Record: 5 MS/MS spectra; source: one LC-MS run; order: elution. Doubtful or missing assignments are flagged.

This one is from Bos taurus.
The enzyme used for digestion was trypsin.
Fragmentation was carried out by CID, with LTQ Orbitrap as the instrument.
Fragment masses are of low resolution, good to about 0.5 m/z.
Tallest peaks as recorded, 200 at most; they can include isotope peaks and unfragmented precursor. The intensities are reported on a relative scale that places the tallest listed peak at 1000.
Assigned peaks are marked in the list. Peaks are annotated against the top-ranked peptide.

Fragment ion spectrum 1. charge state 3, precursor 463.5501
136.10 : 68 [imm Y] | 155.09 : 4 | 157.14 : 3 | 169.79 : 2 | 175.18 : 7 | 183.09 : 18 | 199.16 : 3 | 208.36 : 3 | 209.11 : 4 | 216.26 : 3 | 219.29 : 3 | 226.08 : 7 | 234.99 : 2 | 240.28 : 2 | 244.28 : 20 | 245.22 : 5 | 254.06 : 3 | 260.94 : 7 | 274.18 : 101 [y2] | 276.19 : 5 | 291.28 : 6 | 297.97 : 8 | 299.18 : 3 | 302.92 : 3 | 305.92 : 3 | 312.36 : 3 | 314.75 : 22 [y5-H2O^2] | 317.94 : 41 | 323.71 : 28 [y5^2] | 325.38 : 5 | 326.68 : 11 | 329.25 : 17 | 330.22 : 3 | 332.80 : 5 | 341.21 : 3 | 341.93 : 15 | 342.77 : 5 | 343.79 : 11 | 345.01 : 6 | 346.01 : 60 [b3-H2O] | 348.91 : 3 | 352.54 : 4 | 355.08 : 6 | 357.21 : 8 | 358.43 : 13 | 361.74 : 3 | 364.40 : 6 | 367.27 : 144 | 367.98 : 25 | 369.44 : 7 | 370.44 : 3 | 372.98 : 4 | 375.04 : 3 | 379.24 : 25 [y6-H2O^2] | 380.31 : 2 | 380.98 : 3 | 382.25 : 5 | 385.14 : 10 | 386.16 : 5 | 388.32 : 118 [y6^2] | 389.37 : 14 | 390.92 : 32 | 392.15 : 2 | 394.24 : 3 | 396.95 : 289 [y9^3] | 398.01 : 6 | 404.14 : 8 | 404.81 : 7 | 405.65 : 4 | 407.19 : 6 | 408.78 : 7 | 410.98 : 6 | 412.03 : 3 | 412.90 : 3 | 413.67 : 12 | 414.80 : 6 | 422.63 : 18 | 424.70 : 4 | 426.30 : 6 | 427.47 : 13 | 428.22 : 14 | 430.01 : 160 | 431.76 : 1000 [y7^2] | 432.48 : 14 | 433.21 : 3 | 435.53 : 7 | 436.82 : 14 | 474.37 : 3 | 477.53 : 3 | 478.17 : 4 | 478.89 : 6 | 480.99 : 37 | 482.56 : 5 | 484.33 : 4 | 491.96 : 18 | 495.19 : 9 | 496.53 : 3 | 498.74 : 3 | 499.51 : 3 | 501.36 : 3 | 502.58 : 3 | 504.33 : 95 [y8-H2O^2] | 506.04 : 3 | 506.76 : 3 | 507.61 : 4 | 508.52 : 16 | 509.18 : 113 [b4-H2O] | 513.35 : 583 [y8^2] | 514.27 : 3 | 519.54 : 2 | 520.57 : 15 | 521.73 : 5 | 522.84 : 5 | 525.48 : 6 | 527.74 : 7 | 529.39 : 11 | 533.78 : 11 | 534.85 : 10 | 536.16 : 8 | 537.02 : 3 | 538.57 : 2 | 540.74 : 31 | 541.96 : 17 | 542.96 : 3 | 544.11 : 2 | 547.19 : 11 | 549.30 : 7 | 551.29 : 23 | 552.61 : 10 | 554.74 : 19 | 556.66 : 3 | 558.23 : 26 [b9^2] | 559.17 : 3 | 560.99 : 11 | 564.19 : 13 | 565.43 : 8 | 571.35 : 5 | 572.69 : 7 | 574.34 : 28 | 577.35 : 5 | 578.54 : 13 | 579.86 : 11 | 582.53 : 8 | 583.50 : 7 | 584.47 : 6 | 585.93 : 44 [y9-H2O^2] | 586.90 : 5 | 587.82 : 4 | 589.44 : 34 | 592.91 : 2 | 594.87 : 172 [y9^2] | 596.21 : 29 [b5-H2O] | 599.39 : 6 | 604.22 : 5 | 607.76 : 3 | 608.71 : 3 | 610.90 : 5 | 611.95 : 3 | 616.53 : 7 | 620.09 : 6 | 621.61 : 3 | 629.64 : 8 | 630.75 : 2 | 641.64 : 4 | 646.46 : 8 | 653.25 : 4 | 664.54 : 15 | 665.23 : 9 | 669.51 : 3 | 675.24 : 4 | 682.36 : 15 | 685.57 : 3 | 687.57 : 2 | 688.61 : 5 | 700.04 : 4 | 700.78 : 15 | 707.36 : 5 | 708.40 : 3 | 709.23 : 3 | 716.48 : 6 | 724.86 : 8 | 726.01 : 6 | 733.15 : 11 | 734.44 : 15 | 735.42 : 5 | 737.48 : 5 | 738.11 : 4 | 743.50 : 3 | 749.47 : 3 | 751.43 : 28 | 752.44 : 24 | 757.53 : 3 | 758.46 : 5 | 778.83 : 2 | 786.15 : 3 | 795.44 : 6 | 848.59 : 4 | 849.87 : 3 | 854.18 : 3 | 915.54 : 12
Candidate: EAYYSEEKDVR
Confidence: almost certain, 98%
Lower-ranked matches: none in contention
Cleavages seen: 6 of 10

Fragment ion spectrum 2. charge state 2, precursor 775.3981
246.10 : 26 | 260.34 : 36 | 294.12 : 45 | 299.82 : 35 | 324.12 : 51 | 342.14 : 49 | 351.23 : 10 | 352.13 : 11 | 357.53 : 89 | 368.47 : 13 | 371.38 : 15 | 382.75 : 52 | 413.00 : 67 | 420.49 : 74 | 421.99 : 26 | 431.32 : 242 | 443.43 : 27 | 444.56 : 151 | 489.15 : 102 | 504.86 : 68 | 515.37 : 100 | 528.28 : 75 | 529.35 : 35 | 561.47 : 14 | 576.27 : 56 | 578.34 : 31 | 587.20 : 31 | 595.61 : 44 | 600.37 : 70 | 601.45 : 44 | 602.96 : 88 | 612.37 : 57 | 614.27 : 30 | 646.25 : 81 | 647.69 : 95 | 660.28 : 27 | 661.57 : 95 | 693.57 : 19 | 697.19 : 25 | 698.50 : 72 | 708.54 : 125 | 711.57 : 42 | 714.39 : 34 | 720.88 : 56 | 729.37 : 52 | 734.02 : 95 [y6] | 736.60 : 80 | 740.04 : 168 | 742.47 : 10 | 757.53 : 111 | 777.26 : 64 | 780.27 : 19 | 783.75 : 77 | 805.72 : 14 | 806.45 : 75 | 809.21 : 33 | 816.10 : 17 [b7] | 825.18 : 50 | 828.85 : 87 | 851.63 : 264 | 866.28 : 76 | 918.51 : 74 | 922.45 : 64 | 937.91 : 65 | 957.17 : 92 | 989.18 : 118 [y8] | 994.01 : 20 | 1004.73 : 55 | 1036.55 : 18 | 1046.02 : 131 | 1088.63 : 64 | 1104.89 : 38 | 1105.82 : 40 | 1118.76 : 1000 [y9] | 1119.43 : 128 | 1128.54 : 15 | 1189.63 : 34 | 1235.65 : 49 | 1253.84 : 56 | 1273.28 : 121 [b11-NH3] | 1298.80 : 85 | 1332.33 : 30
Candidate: TQMAEVRC(+57.02)KADIK
Confidence: less likely, 35%
Lower-ranked matches: none in contention

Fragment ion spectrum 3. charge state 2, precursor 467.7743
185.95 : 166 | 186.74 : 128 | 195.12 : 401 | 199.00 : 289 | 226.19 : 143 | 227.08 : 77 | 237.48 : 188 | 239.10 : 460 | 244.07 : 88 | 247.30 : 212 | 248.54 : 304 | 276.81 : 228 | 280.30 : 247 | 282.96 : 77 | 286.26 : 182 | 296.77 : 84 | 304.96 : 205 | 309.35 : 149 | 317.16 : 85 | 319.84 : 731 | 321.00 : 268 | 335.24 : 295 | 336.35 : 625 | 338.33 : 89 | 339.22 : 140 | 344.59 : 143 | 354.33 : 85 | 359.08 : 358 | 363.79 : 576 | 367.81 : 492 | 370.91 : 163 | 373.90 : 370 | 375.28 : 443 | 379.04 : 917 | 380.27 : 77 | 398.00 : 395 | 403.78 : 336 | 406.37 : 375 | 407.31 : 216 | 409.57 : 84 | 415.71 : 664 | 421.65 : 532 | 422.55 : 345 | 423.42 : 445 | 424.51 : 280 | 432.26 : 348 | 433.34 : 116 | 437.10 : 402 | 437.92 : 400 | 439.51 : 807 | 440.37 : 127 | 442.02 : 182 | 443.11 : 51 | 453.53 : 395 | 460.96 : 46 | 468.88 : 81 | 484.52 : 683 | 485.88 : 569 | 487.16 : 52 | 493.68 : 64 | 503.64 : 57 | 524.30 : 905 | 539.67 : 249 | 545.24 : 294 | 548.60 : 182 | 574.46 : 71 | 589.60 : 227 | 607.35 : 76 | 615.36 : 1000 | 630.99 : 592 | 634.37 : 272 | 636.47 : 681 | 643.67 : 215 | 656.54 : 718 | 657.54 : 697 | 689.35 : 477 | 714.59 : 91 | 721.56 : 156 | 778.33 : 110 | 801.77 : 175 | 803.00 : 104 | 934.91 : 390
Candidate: no reliable match

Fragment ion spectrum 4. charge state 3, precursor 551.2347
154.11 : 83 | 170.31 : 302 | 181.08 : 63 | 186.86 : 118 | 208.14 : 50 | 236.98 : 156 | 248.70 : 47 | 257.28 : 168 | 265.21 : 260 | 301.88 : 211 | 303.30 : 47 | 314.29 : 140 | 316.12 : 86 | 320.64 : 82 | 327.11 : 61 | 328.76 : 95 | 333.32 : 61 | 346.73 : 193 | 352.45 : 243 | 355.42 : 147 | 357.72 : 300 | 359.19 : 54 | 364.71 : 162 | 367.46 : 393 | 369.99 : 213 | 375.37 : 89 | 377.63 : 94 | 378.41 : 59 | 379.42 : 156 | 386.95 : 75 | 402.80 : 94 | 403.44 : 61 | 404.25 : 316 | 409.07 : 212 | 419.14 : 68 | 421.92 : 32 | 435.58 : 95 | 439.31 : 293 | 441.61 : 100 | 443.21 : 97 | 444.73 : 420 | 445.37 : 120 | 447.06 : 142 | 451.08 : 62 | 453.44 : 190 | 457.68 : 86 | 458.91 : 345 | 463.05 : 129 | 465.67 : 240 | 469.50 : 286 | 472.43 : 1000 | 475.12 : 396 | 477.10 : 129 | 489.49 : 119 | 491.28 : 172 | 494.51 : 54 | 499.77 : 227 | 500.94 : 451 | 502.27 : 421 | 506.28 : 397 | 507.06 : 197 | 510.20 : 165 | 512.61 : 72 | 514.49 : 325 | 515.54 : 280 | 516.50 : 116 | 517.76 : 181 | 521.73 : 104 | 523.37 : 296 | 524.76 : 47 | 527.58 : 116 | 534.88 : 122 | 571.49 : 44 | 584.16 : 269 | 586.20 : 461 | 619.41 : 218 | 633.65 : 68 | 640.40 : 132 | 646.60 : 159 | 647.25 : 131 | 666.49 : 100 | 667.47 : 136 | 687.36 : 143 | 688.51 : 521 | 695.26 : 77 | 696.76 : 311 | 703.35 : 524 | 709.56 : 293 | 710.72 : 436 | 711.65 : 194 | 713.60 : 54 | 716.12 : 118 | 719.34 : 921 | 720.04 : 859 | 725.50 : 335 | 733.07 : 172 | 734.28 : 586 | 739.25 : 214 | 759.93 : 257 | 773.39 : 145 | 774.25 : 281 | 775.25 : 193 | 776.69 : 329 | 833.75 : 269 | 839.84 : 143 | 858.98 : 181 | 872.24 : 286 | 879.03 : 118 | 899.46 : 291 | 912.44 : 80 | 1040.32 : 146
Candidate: no confident match

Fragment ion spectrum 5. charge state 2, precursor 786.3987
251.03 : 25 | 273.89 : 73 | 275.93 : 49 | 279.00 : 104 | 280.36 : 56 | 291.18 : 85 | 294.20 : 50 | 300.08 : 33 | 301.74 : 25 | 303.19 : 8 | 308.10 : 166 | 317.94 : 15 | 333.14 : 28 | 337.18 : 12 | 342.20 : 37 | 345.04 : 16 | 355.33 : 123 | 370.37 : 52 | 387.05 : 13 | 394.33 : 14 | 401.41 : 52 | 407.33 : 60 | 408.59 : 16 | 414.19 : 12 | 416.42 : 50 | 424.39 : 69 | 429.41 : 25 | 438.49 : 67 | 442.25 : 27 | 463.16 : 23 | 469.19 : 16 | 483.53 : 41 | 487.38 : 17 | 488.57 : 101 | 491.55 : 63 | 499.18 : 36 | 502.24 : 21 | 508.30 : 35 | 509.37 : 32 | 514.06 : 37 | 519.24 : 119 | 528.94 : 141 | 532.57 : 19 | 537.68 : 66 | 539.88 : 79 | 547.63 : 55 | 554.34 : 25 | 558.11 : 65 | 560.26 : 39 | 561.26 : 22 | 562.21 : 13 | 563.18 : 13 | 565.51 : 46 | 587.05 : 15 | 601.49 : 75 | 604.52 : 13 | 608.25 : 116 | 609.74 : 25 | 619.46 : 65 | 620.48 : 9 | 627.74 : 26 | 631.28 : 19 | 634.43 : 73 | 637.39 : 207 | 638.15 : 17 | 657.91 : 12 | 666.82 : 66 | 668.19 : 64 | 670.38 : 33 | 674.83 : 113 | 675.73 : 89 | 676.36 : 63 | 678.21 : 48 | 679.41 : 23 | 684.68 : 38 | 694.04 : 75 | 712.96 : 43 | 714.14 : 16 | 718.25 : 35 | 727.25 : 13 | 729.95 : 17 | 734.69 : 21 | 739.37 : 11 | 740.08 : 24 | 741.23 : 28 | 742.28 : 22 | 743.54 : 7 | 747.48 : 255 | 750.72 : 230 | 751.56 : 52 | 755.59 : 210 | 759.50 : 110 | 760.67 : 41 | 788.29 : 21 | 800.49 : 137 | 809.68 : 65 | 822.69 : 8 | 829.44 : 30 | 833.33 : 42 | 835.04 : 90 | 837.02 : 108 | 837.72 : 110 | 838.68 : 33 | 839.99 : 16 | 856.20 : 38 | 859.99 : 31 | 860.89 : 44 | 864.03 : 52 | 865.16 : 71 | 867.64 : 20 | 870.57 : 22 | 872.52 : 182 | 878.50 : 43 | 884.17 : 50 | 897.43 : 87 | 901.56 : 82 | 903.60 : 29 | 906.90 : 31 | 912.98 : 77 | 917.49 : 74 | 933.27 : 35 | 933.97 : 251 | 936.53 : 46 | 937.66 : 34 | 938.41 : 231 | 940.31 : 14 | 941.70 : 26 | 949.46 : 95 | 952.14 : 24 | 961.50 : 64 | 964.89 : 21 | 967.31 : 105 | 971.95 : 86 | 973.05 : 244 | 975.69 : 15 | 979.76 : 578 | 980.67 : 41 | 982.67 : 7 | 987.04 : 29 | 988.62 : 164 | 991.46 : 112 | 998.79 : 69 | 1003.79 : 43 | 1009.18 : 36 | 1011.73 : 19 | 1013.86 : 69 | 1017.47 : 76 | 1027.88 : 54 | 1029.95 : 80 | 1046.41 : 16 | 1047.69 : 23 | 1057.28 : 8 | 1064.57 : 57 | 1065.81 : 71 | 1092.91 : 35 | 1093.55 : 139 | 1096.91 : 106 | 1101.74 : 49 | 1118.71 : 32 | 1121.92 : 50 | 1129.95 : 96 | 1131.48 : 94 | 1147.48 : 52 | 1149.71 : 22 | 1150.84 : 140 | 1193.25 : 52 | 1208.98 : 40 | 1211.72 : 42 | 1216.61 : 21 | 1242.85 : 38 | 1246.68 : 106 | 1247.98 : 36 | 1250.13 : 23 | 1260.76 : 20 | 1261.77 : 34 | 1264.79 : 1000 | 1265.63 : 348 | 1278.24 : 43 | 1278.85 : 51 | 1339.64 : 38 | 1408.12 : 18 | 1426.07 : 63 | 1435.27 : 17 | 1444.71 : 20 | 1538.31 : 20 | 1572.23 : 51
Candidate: none found